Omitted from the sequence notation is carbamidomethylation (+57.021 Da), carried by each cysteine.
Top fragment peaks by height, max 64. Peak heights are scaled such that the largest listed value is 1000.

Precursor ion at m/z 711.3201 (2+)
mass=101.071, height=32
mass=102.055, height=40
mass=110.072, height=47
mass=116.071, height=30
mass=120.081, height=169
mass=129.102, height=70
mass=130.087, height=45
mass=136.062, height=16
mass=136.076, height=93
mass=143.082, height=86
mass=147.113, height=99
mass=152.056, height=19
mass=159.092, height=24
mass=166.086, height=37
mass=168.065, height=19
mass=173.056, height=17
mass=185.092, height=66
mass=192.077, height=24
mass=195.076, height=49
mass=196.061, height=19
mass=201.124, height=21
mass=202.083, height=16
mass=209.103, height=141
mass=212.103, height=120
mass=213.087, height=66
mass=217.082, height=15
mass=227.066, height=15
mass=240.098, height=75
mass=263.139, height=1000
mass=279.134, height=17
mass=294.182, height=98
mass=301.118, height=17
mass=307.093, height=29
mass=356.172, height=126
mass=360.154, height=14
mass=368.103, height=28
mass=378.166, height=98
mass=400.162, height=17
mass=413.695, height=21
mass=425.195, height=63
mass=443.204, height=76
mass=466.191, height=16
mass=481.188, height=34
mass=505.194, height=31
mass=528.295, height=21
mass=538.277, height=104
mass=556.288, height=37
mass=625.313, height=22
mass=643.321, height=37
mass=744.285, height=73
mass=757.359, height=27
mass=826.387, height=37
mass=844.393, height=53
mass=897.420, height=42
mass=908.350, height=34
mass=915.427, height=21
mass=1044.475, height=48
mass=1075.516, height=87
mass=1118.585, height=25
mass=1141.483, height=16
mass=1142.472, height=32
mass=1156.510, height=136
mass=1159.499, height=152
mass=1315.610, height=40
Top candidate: AHFSISNSAEDPF
Estimated confidence: very strong
Mods: none; Bond coverage: 11 of 12; Neutral mass: 1420.626 Da; Cleavage: one end was not made by the enzyme; Stretches of unproven order: A1-H2
Interpreted peaks:
102.055: E immonium
110.072: H immonium
120.081: F immonium
166.086: y1
185.092: int(DP-28)
201.124: int(SI)
202.083: int(SN)
209.103: b2
213.087: int(DP)
263.139: y2
356.172: b3
360.154: y3-18
378.166: y3
413.695: b8-18(2+)
425.195: b4-18
443.204: b4
528.295: a5
538.277: b5-18
556.288: b5
625.313: b6-18
643.321: b6
757.359: b7
826.387: b8-18
844.393: b8
897.420: b9-18
915.427: b9
1044.475: b10
1141.483: b11-18
1142.472: b11-17
1159.499: b11

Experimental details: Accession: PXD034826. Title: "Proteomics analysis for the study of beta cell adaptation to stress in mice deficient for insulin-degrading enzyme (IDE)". The sample was obtained from Mus musculus. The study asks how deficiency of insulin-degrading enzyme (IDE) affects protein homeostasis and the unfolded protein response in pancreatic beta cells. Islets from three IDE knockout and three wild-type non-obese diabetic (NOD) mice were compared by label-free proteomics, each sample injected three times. Conditions of this sample: strain: NOD; material: pancreatic islets. Proteins were proteolysed with trypsin. Data were collected on timsTOF. Multiply charged fragments may be listed at their singly charged m/z, since the data were charge-deconvoluted.